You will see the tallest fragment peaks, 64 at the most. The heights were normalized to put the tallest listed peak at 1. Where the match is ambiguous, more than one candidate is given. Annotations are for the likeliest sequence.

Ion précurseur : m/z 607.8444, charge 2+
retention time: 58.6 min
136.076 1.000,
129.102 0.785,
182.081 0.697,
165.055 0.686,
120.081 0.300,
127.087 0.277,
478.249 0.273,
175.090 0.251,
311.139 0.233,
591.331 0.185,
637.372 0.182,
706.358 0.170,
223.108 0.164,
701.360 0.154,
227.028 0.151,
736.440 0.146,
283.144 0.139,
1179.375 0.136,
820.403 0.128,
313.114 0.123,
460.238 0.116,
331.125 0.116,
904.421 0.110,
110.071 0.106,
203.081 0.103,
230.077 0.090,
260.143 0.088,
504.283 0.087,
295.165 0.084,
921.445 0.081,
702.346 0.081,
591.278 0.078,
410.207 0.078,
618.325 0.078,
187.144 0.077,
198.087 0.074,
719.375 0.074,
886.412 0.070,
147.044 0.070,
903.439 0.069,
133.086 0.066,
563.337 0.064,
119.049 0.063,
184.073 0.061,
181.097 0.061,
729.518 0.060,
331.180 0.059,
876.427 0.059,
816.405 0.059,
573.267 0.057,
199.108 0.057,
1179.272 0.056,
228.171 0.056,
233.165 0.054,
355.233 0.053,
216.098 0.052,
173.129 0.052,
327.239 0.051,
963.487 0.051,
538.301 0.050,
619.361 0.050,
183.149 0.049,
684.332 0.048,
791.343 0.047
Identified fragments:
- 182.081: y1 +Y
- 311.139: b2 +YF
- 410.207: b3 +V
- 538.301: b4 +K
- 637.372: b5 +V
- 736.440: b6 +V
- 619.361: b5-H2O
- 283.144: a2
- 327.239: int VKV
- 120.081: immonium F
- 136.076: immonium Y
Suggested sequence: YFVKVVPTVY, 99%
Elemental formula: C62H91N11O14
Intensity explained: 32%
Cleavages seen: 6 of 9
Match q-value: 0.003
Protein: Endoplasmic reticulum-Golgi intermediate compartment protein 3 (ERGIC3, Q9Y282)
Probably co-isolated: AMKFIDNTLY (2+), giving y2 295.165, b3 331.180, b4 478.249, b5 591.331, b6 706.358, b7 820.403, b8 921.445

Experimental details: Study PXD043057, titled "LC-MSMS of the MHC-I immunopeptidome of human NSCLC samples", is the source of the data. In terms of species, the sample is from Homo sapiens. Keep in mind that nobody digested this sample with a protease before measuring it. Analysis was carried out on orbitrap.